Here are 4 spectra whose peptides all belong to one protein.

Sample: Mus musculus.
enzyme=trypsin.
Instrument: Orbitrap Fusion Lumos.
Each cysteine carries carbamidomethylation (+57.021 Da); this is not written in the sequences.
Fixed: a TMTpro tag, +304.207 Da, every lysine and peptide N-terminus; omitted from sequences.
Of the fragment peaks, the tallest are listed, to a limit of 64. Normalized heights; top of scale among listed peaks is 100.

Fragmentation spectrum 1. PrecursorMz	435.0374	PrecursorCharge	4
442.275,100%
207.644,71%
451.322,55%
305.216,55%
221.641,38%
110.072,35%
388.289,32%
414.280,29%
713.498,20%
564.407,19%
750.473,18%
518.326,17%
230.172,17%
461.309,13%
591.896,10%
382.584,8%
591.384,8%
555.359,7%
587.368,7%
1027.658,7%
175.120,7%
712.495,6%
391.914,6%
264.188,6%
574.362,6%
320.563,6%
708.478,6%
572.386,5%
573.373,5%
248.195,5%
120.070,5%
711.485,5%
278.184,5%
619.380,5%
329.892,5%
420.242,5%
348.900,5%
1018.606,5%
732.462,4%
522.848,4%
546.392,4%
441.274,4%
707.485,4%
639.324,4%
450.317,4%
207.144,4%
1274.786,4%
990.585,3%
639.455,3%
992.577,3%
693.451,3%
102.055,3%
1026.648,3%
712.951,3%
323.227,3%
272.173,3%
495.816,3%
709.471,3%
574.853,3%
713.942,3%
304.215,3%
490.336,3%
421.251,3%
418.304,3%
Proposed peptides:
1. HLKGELK (almost certain, 99%)
Peaks accounted for:
  451.322 y(1)
  564.407 y(2)
  693.451 y(3)
  750.473 y(4)
  591.896 y(5)++
  442.275 b(1)
  221.641 b(1)++
  555.359 b(2)
  278.184 b(2)++
  329.892 b(3)+++
  522.848 b(4)++
  348.900 b(4)+++
  587.368 b(5)++
  391.914 b(5)+++
  732.462 y(4)-H2O
  1027.658 b(4)-NH3
  414.280 a(1)
  490.336 int. KG
  619.380 int. KGE
  102.055 E immonium
  110.072 H immonium
  305.216 cleaved tag

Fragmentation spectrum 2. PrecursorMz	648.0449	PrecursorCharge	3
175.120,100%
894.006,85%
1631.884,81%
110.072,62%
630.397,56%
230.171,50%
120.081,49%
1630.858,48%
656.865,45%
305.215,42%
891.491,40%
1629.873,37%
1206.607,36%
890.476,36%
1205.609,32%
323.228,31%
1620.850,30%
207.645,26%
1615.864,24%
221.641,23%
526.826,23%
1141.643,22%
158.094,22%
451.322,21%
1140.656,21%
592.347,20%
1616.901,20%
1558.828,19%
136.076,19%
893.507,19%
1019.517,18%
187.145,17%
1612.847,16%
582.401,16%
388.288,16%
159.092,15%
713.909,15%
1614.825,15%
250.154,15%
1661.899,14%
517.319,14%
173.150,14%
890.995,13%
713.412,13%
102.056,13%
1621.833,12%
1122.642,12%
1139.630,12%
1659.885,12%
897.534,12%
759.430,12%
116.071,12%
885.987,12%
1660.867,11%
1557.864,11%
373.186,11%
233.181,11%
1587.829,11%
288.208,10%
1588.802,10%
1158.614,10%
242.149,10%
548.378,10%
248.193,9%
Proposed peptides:
1. KWEMELQTLR (almost certain, 99%)
Peaks accounted for:
  175.120 y(1)
  288.208 y(2)
  517.319 y(4)
  630.397 y(5)
  759.430 y(6)
  890.476 y(7)
  1019.517 y(8)
  1205.609 y(9)
  526.826 b(3)++
  592.347 b(4)++
  656.865 b(5)++
  713.412 b(6)++
  158.094 y(1)-NH3
  250.154 y(4)-H2O++
  102.056 E immonium
  159.092 W immonium
  305.215 cleaved tag
  713.909 b(6)++ M+1
  1206.607 y(9) M+1

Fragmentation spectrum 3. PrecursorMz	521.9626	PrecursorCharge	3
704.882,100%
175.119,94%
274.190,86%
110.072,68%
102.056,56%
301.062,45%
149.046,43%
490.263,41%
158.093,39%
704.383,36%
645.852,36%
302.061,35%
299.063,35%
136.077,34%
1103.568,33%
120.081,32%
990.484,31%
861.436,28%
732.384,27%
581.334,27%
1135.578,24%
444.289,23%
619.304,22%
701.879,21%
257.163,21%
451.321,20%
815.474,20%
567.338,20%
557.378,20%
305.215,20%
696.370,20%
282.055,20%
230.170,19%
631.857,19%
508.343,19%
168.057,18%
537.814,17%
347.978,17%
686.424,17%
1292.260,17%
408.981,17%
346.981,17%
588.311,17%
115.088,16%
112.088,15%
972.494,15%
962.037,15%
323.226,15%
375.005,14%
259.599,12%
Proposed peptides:
1. RIEELESEVR (almost certain, 99%)
Peaks accounted for:
  175.119 y(1)
  274.190 y(2)
  490.263 y(4)
  619.304 y(5)
  732.384 y(6)
  861.436 y(7)
  990.484 y(8)
  1103.568 y(9)
  537.814 b(6)++
  581.334 b(7)++
  645.852 b(8)++
  158.093 y(1)-NH3
  257.163 y(2)-NH3
  557.378 b(2)-NH3
  686.424 b(3)-NH3
  815.474 b(4)-NH3
  102.056 E immonium
  112.088 R-NH3 immonium
  305.215 cleaved tag

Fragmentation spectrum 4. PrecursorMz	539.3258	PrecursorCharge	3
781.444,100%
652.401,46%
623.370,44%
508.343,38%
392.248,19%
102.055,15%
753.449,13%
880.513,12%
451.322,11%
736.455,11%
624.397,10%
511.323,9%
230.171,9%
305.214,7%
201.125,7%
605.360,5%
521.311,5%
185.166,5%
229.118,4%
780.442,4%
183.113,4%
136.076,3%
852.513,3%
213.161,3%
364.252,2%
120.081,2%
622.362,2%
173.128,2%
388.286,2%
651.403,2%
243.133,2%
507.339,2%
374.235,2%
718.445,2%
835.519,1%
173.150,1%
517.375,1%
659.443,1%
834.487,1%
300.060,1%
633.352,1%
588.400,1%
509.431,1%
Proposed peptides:
1. SFLEVLDGK (almost certain, 99%)
Peaks accounted for:
  451.322 y(1)
  508.343 y(2)
  623.370 y(3)
  736.455 y(4)
  835.519 y(5)
  392.248 b(1)
  652.401 b(3)
  781.444 b(4)
  880.513 b(5)
  605.360 y(3)-H2O
  718.445 y(4)-H2O
  521.311 b(2)-H2O
  364.252 a(1)
  511.323 a(2)
  753.449 a(4)
  852.513 a(5)
  185.166 int. VL-CO
  201.125 int. EV-CO
  213.161 int. VL
  229.118 int. EV
  243.133 int. LE
  102.055 E immonium
  120.081 F immonium
  305.214 cleaved tag

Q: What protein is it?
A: Homer protein homolog 2 (Homer2, Q9QWW1).

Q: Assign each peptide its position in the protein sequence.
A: KWEMELQTLR (182-191), RIEELESEVR (252-261), HLKGELK (321-327), SFLEVLDGK (328-336).

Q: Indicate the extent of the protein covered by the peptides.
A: They cover 10% of the protein, 36 of its 354 residues.